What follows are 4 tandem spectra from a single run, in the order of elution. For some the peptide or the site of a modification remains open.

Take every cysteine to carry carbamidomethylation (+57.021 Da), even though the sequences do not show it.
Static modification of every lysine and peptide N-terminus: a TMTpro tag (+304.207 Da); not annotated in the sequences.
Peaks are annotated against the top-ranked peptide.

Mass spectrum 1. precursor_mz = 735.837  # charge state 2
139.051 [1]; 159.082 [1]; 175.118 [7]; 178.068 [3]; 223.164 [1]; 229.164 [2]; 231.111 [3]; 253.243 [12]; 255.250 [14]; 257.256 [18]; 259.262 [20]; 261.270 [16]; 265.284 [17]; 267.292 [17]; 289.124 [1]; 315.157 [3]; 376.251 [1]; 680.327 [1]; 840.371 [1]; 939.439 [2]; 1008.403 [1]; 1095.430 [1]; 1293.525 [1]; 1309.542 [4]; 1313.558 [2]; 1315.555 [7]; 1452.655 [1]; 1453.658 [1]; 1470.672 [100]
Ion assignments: y1 +R = 175.12; y8 = 1008.40; y9 +S = 1095.43; b1 +A = 376.25; b4 +SGC = 680.33; b5 +C = 840.37; b6 +V = 939.44; precursor = 1470.67
Best hit: ASGCCVQNDR (probable)
Mods: only the fixed ones
Chemical formula: C50[13C]7H96N18[15N]2O21S2
Intensity explained: 44%
Backbone bonds with an ion: 6 of 9
Measured neutral mass: 1469.659 Da

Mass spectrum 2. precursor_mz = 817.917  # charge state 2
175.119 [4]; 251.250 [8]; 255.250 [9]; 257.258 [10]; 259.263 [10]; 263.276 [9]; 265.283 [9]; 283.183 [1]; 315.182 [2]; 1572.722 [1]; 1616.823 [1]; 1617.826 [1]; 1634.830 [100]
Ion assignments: y1 +R = 175.12; precursor = 1634.83
Best hit: NLSGESPEQDVR (possible)
Measured neutral mass: 1633.819 Da

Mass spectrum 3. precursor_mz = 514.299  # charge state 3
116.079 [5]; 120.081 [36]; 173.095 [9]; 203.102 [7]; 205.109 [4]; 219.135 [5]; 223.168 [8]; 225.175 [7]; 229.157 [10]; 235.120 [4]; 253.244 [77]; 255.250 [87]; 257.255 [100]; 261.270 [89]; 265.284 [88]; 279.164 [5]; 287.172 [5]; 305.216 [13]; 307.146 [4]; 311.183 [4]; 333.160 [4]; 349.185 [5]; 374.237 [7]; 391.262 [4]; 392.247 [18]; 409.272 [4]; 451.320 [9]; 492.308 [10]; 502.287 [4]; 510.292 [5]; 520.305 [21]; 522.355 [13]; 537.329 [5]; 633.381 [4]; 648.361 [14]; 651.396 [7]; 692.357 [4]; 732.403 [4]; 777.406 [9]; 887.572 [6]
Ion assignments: y1 +K = 451.32; y2 +A = 522.36; y3 +E = 651.40; b1 +S = 392.25; b2 +Q = 520.31; b3 +Q = 648.36; b4 +E = 777.41; y4-NH3++ = 374.24; a2 = 492.31; tag ion = 305.22
Best hit: SQQELEAK (confident)
Mods: only the fixed ones
Chemical formula: C54[13C]14H115N13[15N]4O22
Intensity explained: 17%
Backbone bonds with an ion: 7 of 7
Measured neutral mass: 1539.875 Da

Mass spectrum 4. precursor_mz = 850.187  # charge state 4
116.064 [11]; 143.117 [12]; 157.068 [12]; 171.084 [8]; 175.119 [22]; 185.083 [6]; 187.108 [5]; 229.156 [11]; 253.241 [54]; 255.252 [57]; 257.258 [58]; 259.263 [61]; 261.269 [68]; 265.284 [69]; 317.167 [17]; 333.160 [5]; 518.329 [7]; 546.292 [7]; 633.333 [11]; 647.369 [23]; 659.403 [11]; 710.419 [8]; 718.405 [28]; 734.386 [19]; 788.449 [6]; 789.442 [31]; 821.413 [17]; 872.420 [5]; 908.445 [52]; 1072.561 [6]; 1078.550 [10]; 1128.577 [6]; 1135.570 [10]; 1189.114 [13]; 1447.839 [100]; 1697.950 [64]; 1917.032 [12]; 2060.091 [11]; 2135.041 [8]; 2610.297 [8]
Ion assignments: y1 +R = 175.12; y6 = 633.33; y6++ = 317.17; y7 +T = 734.39; y8 +S = 821.41; y9 +S = 908.45; y11 +GI = 1078.55; y12 +G = 1135.57; b2 +VN = 518.33; b3 +E = 647.37; b4 +A = 718.41; b5 +A = 789.44; b8 +PEK = 1447.84; b12 = 1917.03; b18++ = 1189.11; b15-H2O++ = 1072.56; internal-SV = 187.11; internal-PEK = 659.40
Best hit: VNEAAPEKPQEDSGTTGGISSTSASVNR (confident)
Mods: only the fixed ones
Chemical formula: C128[13C]14H235N37[15N]4O54
Intensity explained: 42%
Backbone bonds with an ion: 14 of 27
Measured neutral mass: 3396.719 Da

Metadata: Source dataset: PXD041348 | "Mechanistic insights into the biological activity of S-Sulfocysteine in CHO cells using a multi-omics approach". The biological material was derived from Cricetulus griseus. Enzyme used for proteolysis: trypsin. Source instrument: timsTOF Pro.